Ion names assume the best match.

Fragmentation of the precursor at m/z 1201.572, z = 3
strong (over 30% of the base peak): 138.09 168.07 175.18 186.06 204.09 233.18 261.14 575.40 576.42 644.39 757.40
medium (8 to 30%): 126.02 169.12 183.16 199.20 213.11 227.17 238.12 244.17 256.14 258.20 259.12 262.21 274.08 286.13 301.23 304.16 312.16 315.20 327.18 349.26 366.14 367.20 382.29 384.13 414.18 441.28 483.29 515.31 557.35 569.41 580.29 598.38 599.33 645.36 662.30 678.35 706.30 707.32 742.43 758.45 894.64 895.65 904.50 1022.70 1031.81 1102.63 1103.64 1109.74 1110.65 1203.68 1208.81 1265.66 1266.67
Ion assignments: -
Candidate: unknown

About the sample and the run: Origin (species): Mus musculus. The instrument in this experiment was Orbitrap Fusion Lumos. MS2 resolution: low (0.5 m/z tolerance).